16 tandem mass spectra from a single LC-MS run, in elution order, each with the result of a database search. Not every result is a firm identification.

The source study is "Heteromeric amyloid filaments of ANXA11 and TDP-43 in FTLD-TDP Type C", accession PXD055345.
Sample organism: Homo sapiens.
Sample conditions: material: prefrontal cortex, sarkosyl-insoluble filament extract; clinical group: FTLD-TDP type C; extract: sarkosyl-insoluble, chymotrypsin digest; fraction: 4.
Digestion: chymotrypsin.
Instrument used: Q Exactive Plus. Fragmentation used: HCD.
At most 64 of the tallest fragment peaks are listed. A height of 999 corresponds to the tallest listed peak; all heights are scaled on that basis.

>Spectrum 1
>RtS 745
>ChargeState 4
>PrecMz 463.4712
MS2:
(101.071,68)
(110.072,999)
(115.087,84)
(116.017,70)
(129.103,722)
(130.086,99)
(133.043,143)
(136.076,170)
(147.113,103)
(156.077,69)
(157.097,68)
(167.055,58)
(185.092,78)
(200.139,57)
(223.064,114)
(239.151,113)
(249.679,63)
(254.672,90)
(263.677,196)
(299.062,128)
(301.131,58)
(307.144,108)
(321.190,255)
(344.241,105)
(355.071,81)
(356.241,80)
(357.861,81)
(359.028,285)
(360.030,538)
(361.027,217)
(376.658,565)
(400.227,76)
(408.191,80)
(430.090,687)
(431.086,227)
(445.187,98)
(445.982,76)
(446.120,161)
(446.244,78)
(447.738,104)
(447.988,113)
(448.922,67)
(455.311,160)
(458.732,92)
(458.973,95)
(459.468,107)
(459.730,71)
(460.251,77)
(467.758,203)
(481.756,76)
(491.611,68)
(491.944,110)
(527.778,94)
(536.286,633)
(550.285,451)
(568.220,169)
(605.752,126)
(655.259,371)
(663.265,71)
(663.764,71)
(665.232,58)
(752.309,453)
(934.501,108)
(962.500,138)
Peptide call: VRAKADSAYHPSC[+57.0215]TC[+57.0215]K - 0.99
Share of listed intensity explained: 55% | Bond coverage: 11 of 15 | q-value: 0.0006 | Protein: Choline dehydrogenase, mitochondrial (CHDH, Q8NE62) | Protein positions: 502-517 | Residues the ladder does not order: V1-K4, S7-A8
Fragment assignments:
mz,ion
110.07,H immonium
129.10,y1-18
130.09,y1-17
133.04,C(cam) immonium
136.08,Y immonium
147.11,y1
157.10,int PS-28
185.09,int PS
200.14,int AK
239.15,b2-17
254.67,b5-18^2
263.68,b5^2
301.13,int YH
307.14,y2
321.19,b6^2
356.24,int RAK
376.66,y6^2
400.23,b8^2
408.19,y3
445.19,y7^2
455.31,b4
458.97,p-18^4
481.76,b9^2
550.29,b10^2
568.22,y4
605.75,y10^2
655.26,y5
663.27,y11^2
663.76,y11^2+i
752.31,y6
962.50,b9

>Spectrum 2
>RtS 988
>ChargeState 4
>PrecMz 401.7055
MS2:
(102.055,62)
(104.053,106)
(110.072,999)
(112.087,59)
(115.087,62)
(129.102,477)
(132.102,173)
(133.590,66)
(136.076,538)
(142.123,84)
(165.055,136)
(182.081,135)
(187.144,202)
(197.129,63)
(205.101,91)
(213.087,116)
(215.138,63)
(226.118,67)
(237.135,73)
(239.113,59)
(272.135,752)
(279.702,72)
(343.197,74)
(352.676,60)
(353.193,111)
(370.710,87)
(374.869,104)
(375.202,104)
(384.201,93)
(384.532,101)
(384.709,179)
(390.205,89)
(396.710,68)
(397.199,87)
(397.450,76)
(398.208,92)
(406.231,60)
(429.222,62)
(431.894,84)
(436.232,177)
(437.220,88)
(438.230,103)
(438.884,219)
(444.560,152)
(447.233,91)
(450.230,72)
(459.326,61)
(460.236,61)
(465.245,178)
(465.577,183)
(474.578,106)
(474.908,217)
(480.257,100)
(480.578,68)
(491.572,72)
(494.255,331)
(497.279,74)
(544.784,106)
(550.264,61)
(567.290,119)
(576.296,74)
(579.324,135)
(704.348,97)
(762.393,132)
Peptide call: RDVRGPSMHRTQY selected as M+1 - 0.99
Share of listed intensity explained: 45% | Bond coverage: 7 of 12 | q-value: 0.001 | Protein: Ras/Rap GTPase-activating protein SynGAP (SYNGAP1, Q96PV0) | Protein positions: 22-34 | Residues the ladder does not order: R1-D2, V3-S7
Fragment assignments:
mz,ion
104.05,M immonium
110.07,H immonium
112.09,R-17 immonium
136.08,Y immonium
182.08,y1
272.14,b2
352.68,y5^2
353.19,b3-18
384.71,b7^2
397.20,p-17^4
397.45,p-17^4+i
398.21,b10^3
431.89,b11^3
444.56,y11^3
450.23,b8^2
474.58,b12^3
474.91,b12^3+i
550.26,y4-17
567.29,y4
704.35,y5

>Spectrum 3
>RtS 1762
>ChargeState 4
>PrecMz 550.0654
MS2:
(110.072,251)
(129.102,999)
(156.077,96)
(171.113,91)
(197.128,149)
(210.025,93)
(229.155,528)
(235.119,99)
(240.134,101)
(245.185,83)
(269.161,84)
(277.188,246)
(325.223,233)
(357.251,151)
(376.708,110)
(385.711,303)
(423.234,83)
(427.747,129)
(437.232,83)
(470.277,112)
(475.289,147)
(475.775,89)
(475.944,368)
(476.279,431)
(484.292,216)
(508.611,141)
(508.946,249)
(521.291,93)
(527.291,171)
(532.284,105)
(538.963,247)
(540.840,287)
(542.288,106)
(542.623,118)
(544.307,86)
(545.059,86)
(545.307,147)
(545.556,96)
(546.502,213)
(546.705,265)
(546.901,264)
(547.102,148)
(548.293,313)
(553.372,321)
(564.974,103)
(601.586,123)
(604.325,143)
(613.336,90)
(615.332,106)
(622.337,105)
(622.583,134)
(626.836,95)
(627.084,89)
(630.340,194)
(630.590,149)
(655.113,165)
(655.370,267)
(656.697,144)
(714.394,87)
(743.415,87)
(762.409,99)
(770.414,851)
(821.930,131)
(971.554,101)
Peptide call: GLREAKDPTQKPSPHPVKPL selected as M+2 - 0.90
Share of listed intensity explained: 42% | Bond coverage: 6 of 19 | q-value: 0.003 | Protein: Rab11 family-interacting protein 5 (RAB11FIP5, Q9BXF6) | Protein positions: 511-530 | Residues the ladder does not order: G1-L2, R3-A5, K6-D7, P8-H15, P16-V17, P19-L20
Fragment assignments:
mz,ion
110.07,H immonium
171.11,b2
229.16,y2
277.19,y5^2
325.22,int PVK
357.25,y3
376.71,b7-18^2
385.71,b7^2
475.94,y13^3
476.28,y13^3+i
527.29,b5
545.06,p-18^4
545.31,p-17^4
545.56,p-17^4+i
548.29,b15^3
553.37,y5
604.33,b11-17^2
762.41,y14-17^2
770.41,b7
821.93,b15^2

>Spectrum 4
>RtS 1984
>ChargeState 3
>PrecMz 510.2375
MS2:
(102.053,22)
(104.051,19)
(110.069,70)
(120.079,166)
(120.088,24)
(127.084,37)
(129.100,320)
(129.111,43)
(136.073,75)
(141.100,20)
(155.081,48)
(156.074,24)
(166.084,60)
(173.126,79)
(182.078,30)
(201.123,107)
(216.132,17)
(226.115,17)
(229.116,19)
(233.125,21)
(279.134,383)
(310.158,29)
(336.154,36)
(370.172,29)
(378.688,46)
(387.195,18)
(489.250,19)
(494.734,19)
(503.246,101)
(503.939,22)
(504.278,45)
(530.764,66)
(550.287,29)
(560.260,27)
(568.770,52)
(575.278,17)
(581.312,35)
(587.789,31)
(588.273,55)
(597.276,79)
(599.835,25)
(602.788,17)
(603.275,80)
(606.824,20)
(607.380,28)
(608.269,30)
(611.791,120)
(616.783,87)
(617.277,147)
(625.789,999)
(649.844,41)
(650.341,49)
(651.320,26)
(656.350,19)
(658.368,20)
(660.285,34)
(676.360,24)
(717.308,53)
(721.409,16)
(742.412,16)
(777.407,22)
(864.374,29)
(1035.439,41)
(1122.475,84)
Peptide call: KSGNFGGSRNMGGPY - 0.99
Share of listed intensity explained: 55% | Bond coverage: 7 of 14 | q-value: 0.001 | Protein: Heterogeneous nuclear ribonucleoproteins A2/B1 (HNRNPA2B1, P22626) | Protein positions: 317-331 | Residues the ladder does not order: K1-S2, G3-N4, F5-N10
Fragment assignments:
mz,ion
104.05,M immonium
120.08,F immonium
136.07,Y immonium
155.08,int GP
182.08,y1
216.13,b2
279.13,y2
336.15,y3
370.17,b4-17
387.20,b4
494.73,b10-17^2
503.25,b10^2
560.26,b11-17^2
568.77,b11^2
588.27,b12-18^2
597.28,b12^2
616.78,b13-18^2
617.28,b13-17^2
625.79,b13^2
864.37,y8-17

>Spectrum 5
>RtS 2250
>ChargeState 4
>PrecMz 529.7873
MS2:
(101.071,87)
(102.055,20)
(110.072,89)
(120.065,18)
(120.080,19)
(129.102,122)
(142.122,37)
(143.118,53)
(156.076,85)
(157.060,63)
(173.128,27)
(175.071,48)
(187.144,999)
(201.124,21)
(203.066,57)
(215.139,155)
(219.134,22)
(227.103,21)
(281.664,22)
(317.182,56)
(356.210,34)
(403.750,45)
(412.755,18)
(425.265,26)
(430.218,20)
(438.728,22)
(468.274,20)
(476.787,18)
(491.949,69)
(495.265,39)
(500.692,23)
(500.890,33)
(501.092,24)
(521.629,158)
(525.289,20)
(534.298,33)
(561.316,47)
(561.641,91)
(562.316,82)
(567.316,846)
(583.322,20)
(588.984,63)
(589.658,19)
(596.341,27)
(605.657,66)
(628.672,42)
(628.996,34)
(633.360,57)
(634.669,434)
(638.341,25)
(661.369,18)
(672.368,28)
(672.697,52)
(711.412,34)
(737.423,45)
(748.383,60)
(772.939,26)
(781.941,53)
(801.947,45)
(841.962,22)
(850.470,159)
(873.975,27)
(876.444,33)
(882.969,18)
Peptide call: TLSDPETRVKIQDAHRLH - 0.99
Share of listed intensity explained: 76% | Bond coverage: 13 of 17 | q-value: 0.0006 | Protein: WD repeat-containing protein 1 (WDR1, O75083) | Protein positions: 560-577 | Residues the ladder does not order: T7-K10, R16-L17
Fragment assignments:
mz,ion
101.07,Q immonium
102.06,E immonium
110.07,H immonium
156.08,y1
173.13,int LS-28
175.07,int SD-28
187.14,a2
201.12,int LS
203.07,int SD
215.14,b2
227.10,int PE
281.66,y4^2
317.18,y5^2
425.27,y3
430.22,y7-17^2
438.73,y7^2
491.95,y12^3
495.27,y8^2
525.29,p-18^4
562.32,y4
567.32,y14^3
583.32,int PETRV
605.66,y15^3
633.36,y5
634.67,y16^3
672.37,y17^3
672.70,y17^3+i
711.41,int PETRVK
737.42,y12^2
748.38,y6
801.95,y13^2
841.96,y14-17^2
850.47,y14^2
876.44,y7

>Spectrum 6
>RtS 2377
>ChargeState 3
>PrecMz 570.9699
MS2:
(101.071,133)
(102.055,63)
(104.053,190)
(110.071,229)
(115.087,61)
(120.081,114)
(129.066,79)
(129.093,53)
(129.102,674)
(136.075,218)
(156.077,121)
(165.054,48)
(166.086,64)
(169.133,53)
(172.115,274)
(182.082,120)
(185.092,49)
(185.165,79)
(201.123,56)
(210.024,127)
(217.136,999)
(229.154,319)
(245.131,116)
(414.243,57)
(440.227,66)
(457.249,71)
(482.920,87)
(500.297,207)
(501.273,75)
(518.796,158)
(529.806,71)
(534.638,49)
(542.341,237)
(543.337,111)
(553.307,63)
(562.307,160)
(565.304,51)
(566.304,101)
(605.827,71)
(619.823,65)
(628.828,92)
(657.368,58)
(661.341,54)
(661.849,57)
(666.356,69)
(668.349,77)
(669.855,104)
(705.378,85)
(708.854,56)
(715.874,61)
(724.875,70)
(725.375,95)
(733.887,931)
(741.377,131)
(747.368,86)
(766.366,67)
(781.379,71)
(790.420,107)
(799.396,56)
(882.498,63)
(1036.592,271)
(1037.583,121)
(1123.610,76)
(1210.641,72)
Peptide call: MIGAQSSPGPKRPGNTL - 0.99
Share of listed intensity explained: 46% | Bond coverage: 8 of 16 | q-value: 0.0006 | Protein: Triple functional domain protein (TRIO, O75962) | Protein positions: 1757-1773 | Residues the ladder does not order: Q5-S6, P8-K11, P13-L17
Fragment assignments:
mz,ion
101.07,Q immonium
104.05,M immonium
129.07,int GA
185.09,int SP
217.14,a2
245.13,b2
501.27,y5
518.80,y10^2
553.31,y11-18^2
562.31,y11^2
565.30,p-17^3
605.83,b12^2
657.37,y6
661.34,y13-17^2
669.86,y13^2
705.38,y14^2
724.88,y15-18^2
725.38,y15-17^2
733.89,y15^2
790.42,y16^2
1036.59,y10
1123.61,y11
1210.64,b12

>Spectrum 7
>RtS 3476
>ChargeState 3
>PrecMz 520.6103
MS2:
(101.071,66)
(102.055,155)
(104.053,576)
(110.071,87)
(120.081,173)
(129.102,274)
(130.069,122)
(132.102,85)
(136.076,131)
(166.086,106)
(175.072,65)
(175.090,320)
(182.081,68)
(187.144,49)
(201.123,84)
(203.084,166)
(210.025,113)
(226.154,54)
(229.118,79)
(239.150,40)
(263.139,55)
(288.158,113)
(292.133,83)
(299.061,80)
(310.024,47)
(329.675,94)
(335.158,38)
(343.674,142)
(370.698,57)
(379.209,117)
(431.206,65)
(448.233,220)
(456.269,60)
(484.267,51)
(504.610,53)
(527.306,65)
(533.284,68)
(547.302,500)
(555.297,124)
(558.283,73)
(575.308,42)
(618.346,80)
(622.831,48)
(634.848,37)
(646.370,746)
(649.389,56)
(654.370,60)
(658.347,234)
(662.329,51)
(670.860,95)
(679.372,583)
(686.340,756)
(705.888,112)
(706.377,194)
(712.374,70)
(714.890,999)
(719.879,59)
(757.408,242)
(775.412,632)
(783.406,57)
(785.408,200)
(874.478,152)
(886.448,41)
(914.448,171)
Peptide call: MAARAGQVEVVRC[+57.0215]L - 0.99
Share of listed intensity explained: 73% | Bond coverage: 10 of 13 | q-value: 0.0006 | Protein: Ankyrin-2 (ANK2, Q01484) | Protein positions: 470-483 | Residues the ladder does not order: A3-G6
Fragment assignments:
mz,ion
101.07,Q immonium
102.06,E immonium
104.05,M immonium
132.10,y1
175.09,a2
201.12,int VE-28
203.08,b2
229.12,int VE
292.13,y2
335.16,b7-17^2
343.67,b7^2
431.21,y3-17
448.23,y3
547.30,y4
558.28,b6
634.85,b12^2
646.37,y5
658.35,a7
670.86,y12-17^2
679.37,y12^2
686.34,b7
705.89,y13-18^2
706.38,y13-17^2
714.89,y13^2
757.41,y6-18
775.41,y6
785.41,b8
874.48,y7
914.45,b9

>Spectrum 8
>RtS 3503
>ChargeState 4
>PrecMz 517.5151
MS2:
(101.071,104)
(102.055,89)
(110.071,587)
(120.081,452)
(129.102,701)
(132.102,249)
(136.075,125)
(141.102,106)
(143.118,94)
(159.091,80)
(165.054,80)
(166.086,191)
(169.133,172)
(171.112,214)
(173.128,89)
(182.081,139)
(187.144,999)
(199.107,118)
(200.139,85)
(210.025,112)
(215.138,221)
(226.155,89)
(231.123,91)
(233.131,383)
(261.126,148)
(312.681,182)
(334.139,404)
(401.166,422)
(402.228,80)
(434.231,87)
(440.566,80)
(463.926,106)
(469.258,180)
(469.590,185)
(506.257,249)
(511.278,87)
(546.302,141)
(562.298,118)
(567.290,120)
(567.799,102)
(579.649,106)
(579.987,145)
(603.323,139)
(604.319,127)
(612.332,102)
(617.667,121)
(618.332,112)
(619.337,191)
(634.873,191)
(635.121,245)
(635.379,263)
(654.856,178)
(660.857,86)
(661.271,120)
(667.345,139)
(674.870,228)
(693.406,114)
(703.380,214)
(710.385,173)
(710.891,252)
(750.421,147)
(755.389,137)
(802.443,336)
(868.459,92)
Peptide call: M[+15.9949]IPTSDPAANLHPAKPKDF selected as M+1 - 0.90
Share of listed intensity explained: 31% | Bond coverage: 7 of 18 | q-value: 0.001 | Protein: DNA-dependent protein kinase catalytic subunit (PRKDC, P78527) | Protein positions: 602-620 | Residues the ladder does not order: M1-I2, P3-D6, A9-H12, P13-K15, P16-D18
Fragment assignments:
mz,ion
110.07,H immonium
120.08,F immonium
166.09,y1
233.13,a2
261.13,b2
401.17,int PTSD
469.26,y13^3
469.59,y13^3+i
506.26,y4
604.32,int PAANLH
619.34,y11^2
654.86,y12^2
703.38,y13^2
802.44,y7

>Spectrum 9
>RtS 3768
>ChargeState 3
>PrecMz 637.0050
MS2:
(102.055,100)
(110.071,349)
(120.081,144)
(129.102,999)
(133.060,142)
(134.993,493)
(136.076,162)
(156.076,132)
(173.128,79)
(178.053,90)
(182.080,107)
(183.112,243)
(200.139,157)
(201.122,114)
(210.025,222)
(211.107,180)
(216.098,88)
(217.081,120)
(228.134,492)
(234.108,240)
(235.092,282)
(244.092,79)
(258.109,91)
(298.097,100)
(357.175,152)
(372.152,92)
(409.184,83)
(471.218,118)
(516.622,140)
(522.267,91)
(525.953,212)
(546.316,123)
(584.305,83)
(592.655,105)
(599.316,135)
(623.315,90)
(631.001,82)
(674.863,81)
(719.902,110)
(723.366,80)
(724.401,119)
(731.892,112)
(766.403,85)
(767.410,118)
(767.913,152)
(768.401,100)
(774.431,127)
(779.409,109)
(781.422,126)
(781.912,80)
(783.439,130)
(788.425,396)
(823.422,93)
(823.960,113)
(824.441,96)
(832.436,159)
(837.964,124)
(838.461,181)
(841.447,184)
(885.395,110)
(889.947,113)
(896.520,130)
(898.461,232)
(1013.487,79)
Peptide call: NEQVKAIKELGDHVTN[+0.9840]L - 0.40
Fragment assignments:
mz,ion
102.06,E immonium
110.07,H immonium
216.10,a2
244.09,b2
372.15,b3
471.22,b4
584.31,y5
599.32,b5
631.00,p-18^3
719.90,y13^2
723.37,b13-17^2
731.89,b13^2
766.40,b7-17
781.42,b14^2
783.44,b7

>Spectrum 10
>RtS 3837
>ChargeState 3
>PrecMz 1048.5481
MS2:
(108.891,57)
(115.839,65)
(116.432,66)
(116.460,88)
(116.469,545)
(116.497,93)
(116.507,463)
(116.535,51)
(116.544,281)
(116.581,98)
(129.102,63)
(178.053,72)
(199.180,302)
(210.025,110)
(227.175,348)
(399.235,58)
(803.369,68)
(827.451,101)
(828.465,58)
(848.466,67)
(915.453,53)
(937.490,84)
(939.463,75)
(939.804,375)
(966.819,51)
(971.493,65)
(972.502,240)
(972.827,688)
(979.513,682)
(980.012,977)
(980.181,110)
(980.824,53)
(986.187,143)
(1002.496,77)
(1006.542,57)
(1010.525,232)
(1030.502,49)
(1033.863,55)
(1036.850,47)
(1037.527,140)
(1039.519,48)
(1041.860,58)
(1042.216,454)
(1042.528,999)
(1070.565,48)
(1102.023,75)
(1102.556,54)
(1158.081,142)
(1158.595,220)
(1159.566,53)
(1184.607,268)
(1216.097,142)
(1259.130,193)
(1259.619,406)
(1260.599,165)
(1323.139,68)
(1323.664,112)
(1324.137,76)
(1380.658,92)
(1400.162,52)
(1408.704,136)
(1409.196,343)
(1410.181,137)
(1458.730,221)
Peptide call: LLVGNKSDLEDKRQVSVEEAKNRAEQW selected as M+2 - 0.90
Share of listed intensity explained: 43% | Bond coverage: 11 of 26 | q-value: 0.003 | Protein: Ras-related protein Ral-A (RALA, P11233) | Protein positions: 123-149 | Residues the ladder does not order: G4-N5, S7-D8, L9-D11, R13-V15, S16-V17, A20-K21, N22-W27
Fragment assignments:
mz,ion
199.18,a2
227.18,b2
399.24,int VGNK
803.37,y6
827.45,b8
848.47,b15^2
915.45,y15^2
939.46,y24^3
939.80,y24^3+i
979.51,y16^2
980.01,y16^2+i
1002.50,y8
1041.86,p-18^3
1042.22,p-17^3
1070.57,b19^2
1158.08,y19^2
1184.61,b11
1259.13,y21^2
1260.60,y10
1323.14,y22^2
1400.16,y24-17^2
1408.70,y24^2
1409.20,y24^2+i

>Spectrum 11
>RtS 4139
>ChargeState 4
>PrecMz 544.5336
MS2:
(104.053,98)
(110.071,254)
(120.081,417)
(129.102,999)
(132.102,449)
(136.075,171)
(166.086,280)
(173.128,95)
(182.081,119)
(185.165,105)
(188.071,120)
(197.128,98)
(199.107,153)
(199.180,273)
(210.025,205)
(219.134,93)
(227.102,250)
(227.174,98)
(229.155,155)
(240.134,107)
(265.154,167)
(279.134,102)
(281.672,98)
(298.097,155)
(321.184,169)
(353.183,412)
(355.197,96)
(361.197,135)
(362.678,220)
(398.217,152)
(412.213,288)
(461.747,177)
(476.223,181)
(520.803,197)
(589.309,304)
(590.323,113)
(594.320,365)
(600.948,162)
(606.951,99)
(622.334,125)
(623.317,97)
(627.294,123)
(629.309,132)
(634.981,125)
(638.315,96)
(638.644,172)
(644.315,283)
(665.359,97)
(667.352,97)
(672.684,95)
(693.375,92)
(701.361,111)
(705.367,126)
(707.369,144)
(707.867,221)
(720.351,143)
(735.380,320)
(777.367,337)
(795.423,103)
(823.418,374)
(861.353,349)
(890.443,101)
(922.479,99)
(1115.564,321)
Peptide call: SKKM[+15.9949]VDPEKPQLGMIDRW selected as M+1 - 0.99
Share of listed intensity explained: 24% | Bond coverage: 10 of 17 | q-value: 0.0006 | Protein: Poly [ADP-ribose] polymerase 1 (PARP1, P09874) | Protein positions: 140-157 | Residues the ladder does not order: S1-V5, P7-E8, P10-Q11, R17-W18
Fragment assignments:
mz,ion
104.05,M immonium
199.11,b2-17
353.18,b6^2
355.20,int PEK
361.20,y2
476.22,y3
589.31,y4
590.32,b5
622.33,y10^2
705.37,b6
720.35,y5
735.38,y12^2
777.37,y6
890.44,y7
1115.56,y9

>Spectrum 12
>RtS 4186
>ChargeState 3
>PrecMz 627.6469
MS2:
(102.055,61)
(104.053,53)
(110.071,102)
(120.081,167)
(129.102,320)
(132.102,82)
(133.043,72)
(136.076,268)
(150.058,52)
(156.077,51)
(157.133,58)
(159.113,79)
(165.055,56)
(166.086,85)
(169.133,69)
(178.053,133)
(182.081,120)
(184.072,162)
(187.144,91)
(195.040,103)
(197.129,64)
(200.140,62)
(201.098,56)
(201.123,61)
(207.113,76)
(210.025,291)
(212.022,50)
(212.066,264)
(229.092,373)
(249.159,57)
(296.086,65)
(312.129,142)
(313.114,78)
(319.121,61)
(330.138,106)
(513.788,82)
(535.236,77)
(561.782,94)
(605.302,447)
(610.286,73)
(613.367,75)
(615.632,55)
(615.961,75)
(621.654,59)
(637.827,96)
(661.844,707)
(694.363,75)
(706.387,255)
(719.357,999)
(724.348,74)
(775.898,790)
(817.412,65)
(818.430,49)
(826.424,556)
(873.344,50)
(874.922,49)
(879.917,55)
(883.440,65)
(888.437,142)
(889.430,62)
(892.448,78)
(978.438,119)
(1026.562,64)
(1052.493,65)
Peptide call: NNTLDLSNVREQASRY selected as M+1 - 0.99
Share of listed intensity explained: 56% | Bond coverage: 8 of 15 | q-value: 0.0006 | Protein: WASH complex subunit 5 (WASHC5, Q12768) | Protein positions: 315-330 | Residues the ladder does not order: N8-R15
Fragment assignments:
mz,ion
102.06,E immonium
136.08,Y immonium
182.08,y1
201.10,a2
201.12,int LS
212.07,b2-17
229.09,b2
312.13,b3-18
313.11,b3-17
330.14,b3
561.78,y9^2
605.30,y10^2
661.84,y11^2
719.36,y12^2
775.90,y13^2
817.41,y14-18^2
826.42,y14^2
874.92,y15-17^2
883.44,y15^2

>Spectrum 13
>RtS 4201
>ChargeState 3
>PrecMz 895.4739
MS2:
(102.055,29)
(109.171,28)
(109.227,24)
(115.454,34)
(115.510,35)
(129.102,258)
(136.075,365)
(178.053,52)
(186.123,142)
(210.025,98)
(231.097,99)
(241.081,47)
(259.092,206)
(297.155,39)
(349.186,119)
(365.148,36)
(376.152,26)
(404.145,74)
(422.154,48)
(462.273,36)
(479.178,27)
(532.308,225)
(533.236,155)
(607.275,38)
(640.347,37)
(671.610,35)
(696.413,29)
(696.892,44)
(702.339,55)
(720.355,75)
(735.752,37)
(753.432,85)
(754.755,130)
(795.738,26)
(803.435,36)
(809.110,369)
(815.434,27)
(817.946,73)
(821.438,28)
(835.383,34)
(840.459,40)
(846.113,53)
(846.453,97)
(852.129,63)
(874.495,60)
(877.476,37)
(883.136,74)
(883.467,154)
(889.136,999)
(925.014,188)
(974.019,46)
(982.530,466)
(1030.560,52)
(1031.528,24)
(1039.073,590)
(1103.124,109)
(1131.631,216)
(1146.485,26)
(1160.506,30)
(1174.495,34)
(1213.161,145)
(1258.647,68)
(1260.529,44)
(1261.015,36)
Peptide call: EEYGKIDTIEIITDRQSGKKRGF selected as M+1 - 0.99
Share of listed intensity explained: 75% | Bond coverage: 13 of 22 | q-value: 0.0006 | Protein: Heterogeneous nuclear ribonucleoproteins A2/B1 (HNRNPA2B1, P22626) | Protein positions: 133-155 | Residues the ladder does not order: T13-D14, R15-F23
Fragment assignments:
mz,ion
102.06,a1
136.08,Y immonium
186.12,int GK
231.10,a2
241.08,b2-18
259.09,b2
349.19,int YGK
404.15,b3-18
422.15,b3
462.27,int YGKI
479.18,b4
532.31,y9^2
607.28,b5
640.35,y11^2
696.89,y12^2
702.34,b6-18
720.36,b6
753.43,y13^2
754.76,y20^3
809.11,y21^3
817.95,y14^2
835.38,b7
852.13,y22^3
874.50,y15^2
889.14,p-18^3
925.01,y16^2
974.02,y17-17^2
982.53,y17^2
1030.56,y18-17^2
1039.07,y18^2
1103.12,y19^2
1131.63,y20^2
1213.16,y21^2

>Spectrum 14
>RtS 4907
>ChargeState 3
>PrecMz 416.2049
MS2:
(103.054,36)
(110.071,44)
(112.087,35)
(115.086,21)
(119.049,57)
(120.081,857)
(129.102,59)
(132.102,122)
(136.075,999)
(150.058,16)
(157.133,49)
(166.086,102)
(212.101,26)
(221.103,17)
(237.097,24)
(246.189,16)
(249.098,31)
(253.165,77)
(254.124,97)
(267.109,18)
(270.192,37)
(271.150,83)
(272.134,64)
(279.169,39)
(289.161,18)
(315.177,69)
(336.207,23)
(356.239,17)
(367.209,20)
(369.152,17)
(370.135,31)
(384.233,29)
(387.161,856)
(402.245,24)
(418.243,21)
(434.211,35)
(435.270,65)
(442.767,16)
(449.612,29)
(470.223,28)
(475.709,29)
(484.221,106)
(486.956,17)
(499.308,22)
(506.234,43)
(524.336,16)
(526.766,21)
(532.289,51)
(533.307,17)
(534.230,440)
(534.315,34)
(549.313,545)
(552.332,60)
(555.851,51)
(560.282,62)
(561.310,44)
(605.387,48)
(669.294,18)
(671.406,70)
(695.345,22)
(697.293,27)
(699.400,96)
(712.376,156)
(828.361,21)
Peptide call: RDDFYNRLF selected as M+1 - 0.99
Share of listed intensity explained: 77% | Bond coverage: 7 of 8 | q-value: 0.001 | Protein: RNA-binding Raly-like protein (RALYL, Q86SE5) | Protein positions: 132-140 | Residues the ladder does not order: R1-D2
Fragment assignments:
mz,ion
112.09,R-17 immonium
120.08,F immonium
136.08,Y immonium
166.09,y1
254.12,b2-18
270.19,int RL
271.15,int NR
272.13,b2
279.17,y2
369.15,b3-18
370.14,b3-17
384.23,int NRL
387.16,b3
418.24,y3-17
434.21,int YNR
435.27,y3
475.71,b7-17^2
484.22,b7^2
506.23,a4
532.29,y4-17
534.23,b4
549.31,y4
669.29,a5
695.35,y5-17
697.29,b5
712.38,y5

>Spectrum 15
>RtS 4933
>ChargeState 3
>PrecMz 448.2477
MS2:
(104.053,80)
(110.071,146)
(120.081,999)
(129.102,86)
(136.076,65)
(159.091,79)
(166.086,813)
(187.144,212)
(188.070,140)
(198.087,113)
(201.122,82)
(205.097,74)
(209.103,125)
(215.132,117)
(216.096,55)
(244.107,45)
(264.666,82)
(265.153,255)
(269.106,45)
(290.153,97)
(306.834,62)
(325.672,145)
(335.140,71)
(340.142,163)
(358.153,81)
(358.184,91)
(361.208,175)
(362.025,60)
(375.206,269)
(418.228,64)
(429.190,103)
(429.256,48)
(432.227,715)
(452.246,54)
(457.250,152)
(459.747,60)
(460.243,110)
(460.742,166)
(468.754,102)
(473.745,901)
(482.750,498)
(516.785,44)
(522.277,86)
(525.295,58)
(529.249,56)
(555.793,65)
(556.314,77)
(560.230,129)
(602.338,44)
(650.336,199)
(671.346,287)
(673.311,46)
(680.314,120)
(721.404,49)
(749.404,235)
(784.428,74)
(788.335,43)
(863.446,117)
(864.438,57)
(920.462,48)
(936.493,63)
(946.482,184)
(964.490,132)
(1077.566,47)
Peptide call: DRHLGAVNTIVF selected as M+1 - 0.99
Share of listed intensity explained: 60% | Bond coverage: 8 of 11 | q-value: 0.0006 | Protein: Pre-mRNA-processing factor 17 (CDC40, O60508) | Protein positions: 415-426 | Residues the ladder does not order: D1-L4
Fragment assignments:
mz,ion
110.07,H immonium
120.08,F immonium
166.09,y1
198.09,int NT-18
216.10,int NT
265.15,y2
290.15,b5^2
325.67,b6^2
375.21,b7^2
432.23,b8^2
473.75,b9-18^2
482.75,b9^2
522.28,b4
650.34,b6
721.40,a7
749.40,b7
863.45,b8
936.49,a9
946.48,b9-18
964.49,b9

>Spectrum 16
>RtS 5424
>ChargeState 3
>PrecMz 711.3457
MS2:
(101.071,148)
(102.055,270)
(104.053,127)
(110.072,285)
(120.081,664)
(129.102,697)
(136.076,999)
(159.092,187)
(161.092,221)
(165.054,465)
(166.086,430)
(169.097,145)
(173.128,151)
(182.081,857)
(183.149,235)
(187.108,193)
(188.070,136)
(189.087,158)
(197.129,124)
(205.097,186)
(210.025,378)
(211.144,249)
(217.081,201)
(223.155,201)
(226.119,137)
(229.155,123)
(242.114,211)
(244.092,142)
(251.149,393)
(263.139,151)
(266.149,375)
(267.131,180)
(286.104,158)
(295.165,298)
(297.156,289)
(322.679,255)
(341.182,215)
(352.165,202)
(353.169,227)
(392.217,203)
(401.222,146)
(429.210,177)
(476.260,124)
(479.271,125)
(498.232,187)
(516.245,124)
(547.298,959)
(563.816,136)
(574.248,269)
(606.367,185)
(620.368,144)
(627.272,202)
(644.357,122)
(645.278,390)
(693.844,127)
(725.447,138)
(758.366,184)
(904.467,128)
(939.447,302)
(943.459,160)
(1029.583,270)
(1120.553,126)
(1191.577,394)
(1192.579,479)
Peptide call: HLPQAPPYTDAPPAYSELY selected as M+2 - 0.99
Share of listed intensity explained: 44% | Bond coverage: 8 of 18 | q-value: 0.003 | Protein: DAZ-associated protein 2 (DAZAP2, Q15038) | Protein positions: 28-46 | Residues the ladder does not order: H1-L2, P3-Q4, P7-Y8, T9-A11, P12-E17
Fragment assignments:
mz,ion
101.07,Q immonium
102.06,E immonium
110.07,H immonium
136.08,Y immonium
182.08,y1
223.16,a2
251.15,b2
266.15,int APP
295.17,y2
297.16,int PQA
322.68,b6^2
429.21,int APPY
476.26,b4
516.25,int PPAYS
547.30,b5
574.25,int PPYTD
644.36,b6
904.47,b8
939.45,y8
1191.58,b11
1192.58,b11+i